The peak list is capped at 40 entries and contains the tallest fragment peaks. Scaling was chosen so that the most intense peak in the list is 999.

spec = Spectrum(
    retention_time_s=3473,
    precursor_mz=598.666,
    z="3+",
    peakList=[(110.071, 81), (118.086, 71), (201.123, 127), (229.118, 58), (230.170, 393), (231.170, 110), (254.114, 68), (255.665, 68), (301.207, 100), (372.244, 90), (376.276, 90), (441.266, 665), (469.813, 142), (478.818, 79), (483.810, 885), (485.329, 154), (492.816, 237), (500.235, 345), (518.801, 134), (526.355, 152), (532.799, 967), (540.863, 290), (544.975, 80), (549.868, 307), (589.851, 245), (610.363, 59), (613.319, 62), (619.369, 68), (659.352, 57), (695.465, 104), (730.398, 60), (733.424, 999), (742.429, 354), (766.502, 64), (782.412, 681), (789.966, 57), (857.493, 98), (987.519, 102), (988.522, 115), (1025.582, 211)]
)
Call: (tmt)-AAS(ph)PAK(tmt)PSSLDLV (very strong)
Modifications: a TMT 6/10/11-plex tag on the N-terminus, phosphorylation on S3 and a TMT 6/10/11-plex tag on K6
Backbone bonds with an ion: 5 of 12
Source protein: Synaptopodin (Synpo, Q8CC35)
Position in protein: 831-843
Taxon: Mus musculus
Precursor neutral mass: 1792.976 Da
Order taken from the database: S3-K6, P7-D11
Ions assigned: 118.086: y1, 231.170: y2, 730.398: y7, 301.207: b1, 372.244: b2, 532.799: b6^2+, 782.412: b11^2+, 441.266: b3-H3PO4, 483.810: b6-H3PO4^2+, 619.369: b9-H3PO4^2+, 659.352: b9-H2O^2+, 733.424: b11-H3PO4^2+, 789.966: b12-H3PO4^2+, 201.123: int(SL), 229.118: int(LD), 500.235: int(PSSLD), 526.355: int(PAK(tmt)), 613.319: int(PSSLDL), 230.170: whole tag

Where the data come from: In terms of species, the sample is from Mus musculus. The sample: strain: C57BL/6J; material: quadriceps muscle; extract: TiO2 phosphopeptide enrichment (acetyl-lysine flow-through); sex: male; mixed groups: young, aged, aged + Corylin, pooled reference. Peptides were generated by digestion with trypsin. Acquired on Orbitrap Fusion Lumos.